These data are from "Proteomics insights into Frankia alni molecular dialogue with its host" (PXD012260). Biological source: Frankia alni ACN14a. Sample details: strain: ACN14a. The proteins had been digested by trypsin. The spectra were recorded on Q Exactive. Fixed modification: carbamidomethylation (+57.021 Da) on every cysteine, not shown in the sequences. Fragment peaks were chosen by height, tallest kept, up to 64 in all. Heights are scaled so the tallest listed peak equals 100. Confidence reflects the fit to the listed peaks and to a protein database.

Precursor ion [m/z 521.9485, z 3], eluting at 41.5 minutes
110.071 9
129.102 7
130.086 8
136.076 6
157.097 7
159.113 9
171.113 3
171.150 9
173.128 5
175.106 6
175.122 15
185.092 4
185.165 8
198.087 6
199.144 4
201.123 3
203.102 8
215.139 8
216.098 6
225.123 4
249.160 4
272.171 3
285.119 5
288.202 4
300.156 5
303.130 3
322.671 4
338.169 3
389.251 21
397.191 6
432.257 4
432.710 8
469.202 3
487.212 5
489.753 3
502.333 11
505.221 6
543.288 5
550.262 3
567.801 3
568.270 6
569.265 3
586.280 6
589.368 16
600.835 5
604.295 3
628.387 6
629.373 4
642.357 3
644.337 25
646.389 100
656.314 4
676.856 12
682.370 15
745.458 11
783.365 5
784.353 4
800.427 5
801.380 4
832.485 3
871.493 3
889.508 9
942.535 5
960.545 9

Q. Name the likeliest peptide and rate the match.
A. TTTNSVAGSVGSITLR
Confidence in the match: confident, 99%

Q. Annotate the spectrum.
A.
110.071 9 n/a
129.102 7 int VG-CO
130.086 8 n/a
136.076 6 n/a
157.097 7 int VG
159.113 9 n/a
171.113 3 int VA
171.150 9 n/a
173.128 5 int SI-CO
175.106 6 a2
175.122 15 y1
185.092 4 b2-H2O
185.165 8 n/a
198.087 6 int TN-H2O
199.144 4 n/a
201.123 3 int SI
203.102 8 b2
215.139 8 int IT
216.098 6 int TN
225.123 4 n/a
249.160 4 n/a
272.171 3 n/a
285.119 5 int TNS-H2O
288.202 4 y2
300.156 5 n/a
303.130 3 int TNS
322.671 4 n/a
338.169 3 n/a
389.251 21 y3
397.191 6 n/a
432.257 4 n/a
432.710 8 n/a
469.202 3 n/a
487.212 5 b5-H2O
489.753 3 n/a
502.333 11 y4
505.221 6 b5
543.288 5 n/a
550.262 3 n/a
567.801 3 n/a
568.270 6 n/a
569.265 3 n/a
586.280 6 b6-H2O
589.368 16 y5
600.835 5 n/a
604.295 3 b6
628.387 6 y6-H2O
629.373 4 n/a
642.357 3 n/a
644.337 25 n/a
646.389 100 y6
656.314 4 n/a
676.856 12 n/a
682.370 15 n/a
745.458 11 y7
783.365 5 n/a
784.353 4 n/a
800.427 5 n/a
801.380 4 b9-H2O
832.485 3 y8
871.493 3 y9-H2O
889.508 9 y9
942.535 5 y10-H2O
960.545 9 y10